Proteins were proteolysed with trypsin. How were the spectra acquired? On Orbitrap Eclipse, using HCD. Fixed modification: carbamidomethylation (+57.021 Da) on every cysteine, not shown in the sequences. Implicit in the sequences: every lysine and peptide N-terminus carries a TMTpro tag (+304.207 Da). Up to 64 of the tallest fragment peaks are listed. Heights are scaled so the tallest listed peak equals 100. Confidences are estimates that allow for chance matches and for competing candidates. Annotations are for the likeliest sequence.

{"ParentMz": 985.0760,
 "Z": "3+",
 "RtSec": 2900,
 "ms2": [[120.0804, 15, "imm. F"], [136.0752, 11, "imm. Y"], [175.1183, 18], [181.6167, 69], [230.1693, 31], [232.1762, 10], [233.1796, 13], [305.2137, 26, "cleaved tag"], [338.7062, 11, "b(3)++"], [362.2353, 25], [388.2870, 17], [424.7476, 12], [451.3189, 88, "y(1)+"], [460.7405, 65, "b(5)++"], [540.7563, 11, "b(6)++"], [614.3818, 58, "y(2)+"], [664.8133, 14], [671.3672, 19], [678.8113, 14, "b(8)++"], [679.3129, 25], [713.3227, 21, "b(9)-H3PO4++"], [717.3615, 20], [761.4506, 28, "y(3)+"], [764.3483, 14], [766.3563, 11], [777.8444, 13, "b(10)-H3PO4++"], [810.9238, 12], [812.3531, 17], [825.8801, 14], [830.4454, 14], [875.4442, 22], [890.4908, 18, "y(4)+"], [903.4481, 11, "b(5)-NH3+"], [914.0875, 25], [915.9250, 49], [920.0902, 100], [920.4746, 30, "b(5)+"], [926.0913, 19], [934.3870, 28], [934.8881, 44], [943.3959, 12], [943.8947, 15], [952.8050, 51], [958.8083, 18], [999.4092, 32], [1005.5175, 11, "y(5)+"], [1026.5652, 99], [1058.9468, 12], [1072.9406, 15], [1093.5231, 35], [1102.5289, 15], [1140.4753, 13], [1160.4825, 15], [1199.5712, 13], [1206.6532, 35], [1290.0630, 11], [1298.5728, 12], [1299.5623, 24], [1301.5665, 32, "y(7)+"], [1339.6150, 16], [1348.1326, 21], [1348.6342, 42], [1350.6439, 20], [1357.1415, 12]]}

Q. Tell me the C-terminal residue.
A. K, lysine.

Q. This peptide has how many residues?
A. Peptide length = 17 residues.

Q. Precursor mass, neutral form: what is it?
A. First m/z − 1.00728, then × 3: 2952.206 Da.

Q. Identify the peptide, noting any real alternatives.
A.
* TNREDCFES(+79.97)ES(+79.97)EDEFYK 99%